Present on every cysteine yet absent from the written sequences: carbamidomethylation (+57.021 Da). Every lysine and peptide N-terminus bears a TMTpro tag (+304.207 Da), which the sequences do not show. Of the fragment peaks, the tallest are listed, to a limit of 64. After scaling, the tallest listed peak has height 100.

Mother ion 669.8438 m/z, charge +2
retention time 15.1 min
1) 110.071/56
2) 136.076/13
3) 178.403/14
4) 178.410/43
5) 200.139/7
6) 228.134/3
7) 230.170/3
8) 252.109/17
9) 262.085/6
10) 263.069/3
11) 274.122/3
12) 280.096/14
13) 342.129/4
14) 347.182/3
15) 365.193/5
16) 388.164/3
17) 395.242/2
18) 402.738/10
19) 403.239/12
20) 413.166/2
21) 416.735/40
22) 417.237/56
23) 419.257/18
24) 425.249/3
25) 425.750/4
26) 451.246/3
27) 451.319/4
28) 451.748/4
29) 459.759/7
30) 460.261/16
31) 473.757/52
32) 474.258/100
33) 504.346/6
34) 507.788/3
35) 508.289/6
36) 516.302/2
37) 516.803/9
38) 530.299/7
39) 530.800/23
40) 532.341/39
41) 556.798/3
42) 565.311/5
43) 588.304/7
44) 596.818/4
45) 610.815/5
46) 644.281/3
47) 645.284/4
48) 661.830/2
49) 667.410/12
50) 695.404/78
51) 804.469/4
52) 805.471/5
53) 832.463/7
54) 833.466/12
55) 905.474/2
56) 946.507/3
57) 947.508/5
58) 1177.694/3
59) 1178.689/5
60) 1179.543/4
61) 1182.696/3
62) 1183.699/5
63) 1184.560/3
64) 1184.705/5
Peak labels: 280.096: y2; 644.281: y5; 419.257: b1; 532.341: b2; 695.404: b3; 832.463: b4; 416.735: b4^2; 946.507: b5; 473.757: b5^2; 530.299: b6^2; 262.085: y2-18; 504.346: a2; 667.410: a3; 804.469: a4; 200.139: int NL-28; 228.134: int NL; 252.109: int HN; 274.122: int LC; 365.193: int HNL; 388.164: int NLC; 110.071: imm(H); 136.076: imm(Y)
Assignment: NLYHNLCT, probability 95%
PTMs: only the fixed ones
Molecular formula: C52[13C]7H92N14[15N]2O17S
Bonds covered: 6 of 7
Protein: DNA replication licensing factor MCM6 (MCM6, Q14566)
Protein positions: 345-352
Protein's organism: Homo sapiens
Observed mass: 1337.673 Da
Residues whose order the peaks leave open: C7-T8

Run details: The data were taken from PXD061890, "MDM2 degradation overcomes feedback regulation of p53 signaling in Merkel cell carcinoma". Sample: Homo sapiens. Digestion: trypsin. Data were collected with HCD fragmentation on Orbitrap Fusion Lumos.